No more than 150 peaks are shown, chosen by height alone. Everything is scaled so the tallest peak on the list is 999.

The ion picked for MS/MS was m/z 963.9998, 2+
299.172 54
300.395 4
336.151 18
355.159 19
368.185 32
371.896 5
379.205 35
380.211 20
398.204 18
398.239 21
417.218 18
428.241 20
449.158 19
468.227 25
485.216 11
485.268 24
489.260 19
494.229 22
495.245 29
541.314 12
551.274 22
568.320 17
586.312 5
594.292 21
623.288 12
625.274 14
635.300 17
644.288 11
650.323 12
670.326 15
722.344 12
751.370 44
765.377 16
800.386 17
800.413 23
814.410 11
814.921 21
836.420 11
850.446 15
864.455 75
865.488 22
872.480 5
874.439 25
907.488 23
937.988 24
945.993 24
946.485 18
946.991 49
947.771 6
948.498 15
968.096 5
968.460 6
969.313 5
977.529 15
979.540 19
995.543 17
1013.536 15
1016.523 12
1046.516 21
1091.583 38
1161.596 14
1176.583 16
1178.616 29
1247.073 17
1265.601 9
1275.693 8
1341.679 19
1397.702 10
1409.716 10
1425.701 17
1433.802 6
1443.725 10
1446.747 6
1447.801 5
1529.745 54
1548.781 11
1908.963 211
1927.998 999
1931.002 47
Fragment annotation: 864.455 is y7 | 1529.745 is y13 | 299.172 is b3 | 751.370 is y6 | 1091.583 is y9 | 379.205 is y3 | 1178.616 is y10 | 485.268 is b5 | 494.229 is y4 | 1046.516 is b10-NH3 | 814.921 is y14++ | 398.239 is b4 | 380.211 is y3 isotope | 1341.679 is y11 | 1425.701 is y12-NH3 | 568.320 is b6-H2O | 765.377 is y13++ | 977.529 is y8 | 1161.596 is y10-NH3 | 623.288 is y5 | 836.420 is b8 | 1548.781 is b14 | 586.312 is b6
Candidate: LANVSTYSNLLKEDFGR
How sure: 0.99
Modifications: none
Calculated monoisotopic mass: 1925.9847 Da
Mass error: +0.2 ppm
Explained intensity: 22%
Backbone bonds with an ion: 12 of 16
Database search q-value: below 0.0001
Protein match: SprB (sprB, A1E5U5)
Protein's organism: Flavobacterium johnsoniae

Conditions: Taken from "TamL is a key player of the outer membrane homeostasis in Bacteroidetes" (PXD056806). Organism of origin: Flavobacterium johnsoniae. Sample conditions: medium: CYE medium. The proteins had been digested by trypsin. Note that the instrument was timsTOF Pro.